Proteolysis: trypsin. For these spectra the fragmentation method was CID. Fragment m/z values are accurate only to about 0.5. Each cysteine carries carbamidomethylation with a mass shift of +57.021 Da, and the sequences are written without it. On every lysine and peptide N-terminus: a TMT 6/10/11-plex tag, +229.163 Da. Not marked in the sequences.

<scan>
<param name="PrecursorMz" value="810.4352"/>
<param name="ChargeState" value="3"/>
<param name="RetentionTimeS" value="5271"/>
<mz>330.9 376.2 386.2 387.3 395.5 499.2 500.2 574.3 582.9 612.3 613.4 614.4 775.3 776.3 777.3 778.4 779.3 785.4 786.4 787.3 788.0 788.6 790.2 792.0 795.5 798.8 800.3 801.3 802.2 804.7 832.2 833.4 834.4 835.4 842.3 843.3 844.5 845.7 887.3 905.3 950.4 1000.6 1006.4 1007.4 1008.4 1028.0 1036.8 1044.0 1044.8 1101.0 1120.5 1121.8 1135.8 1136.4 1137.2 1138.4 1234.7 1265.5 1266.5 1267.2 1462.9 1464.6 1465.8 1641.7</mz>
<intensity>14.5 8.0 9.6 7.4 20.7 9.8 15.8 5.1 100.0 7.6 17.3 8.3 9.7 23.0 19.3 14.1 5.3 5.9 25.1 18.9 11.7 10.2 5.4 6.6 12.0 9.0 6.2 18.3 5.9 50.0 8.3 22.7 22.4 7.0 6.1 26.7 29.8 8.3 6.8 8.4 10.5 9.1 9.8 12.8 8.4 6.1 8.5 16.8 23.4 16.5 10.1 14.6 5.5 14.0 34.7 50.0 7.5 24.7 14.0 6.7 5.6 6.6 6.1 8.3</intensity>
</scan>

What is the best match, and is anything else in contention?
LSTSSSISSADLFDEQRK (99%)

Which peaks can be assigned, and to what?
376.2 (y(1)) | 330.9 (y(3)(2+)) | 395.5 (y(4)(2+)) | 582.9 (y(7)(2+)) | 950.4 (y(15)(2+)) | 1000.6 (y(16)(2+)) | 1044.0 (y(17)(2+)) | 1265.5 (b(11)) | 1028.0 (b(17)(2+)) | 804.7 (p-H2O(3+)) | 1266.5 (b(11) 13C)

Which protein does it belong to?
ADP-ribosylation factor GTPase-activating protein 3 (Arfgap3, Q9D8S3), residues 457 to 474.

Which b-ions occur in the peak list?
b11 and b17.

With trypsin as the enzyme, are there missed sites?
Yes, 1: after R17.